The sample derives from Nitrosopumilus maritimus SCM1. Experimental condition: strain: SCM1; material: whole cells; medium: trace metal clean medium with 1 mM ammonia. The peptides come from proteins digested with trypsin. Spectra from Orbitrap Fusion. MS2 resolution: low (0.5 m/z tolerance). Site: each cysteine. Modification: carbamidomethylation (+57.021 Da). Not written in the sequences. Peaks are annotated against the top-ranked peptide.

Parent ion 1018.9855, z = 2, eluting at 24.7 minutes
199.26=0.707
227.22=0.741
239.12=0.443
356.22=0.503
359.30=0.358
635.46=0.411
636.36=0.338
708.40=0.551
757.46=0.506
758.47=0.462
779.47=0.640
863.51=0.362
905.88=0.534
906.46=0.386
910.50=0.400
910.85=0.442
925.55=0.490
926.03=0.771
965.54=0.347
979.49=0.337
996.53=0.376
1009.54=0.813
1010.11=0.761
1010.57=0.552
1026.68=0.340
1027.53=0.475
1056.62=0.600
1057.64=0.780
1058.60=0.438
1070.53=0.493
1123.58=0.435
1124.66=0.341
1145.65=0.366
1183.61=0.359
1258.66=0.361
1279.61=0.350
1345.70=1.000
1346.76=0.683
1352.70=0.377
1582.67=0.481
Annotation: 708.40 y6; 779.47 y7; 965.54 y8; 1123.58 y10; 1352.70 y12; 1582.67 y14; 905.88 y16(2+); 227.22 b2; 356.22 b3; 1258.66 b11; 199.26 a2; 1010.11 p-H2O(2+); 1124.66 y10+i
Proposed peptide: IIEVDDNDSAWAGNDFKK
How sure: probable, 90%
Other contenders: none
Modified residues: none | Molecular formula: C89H133N23O32 | Precursor error: +3.8 ppm | Cleavages seen: 8 of 17 | Measured neutral mass: 2035.956 Da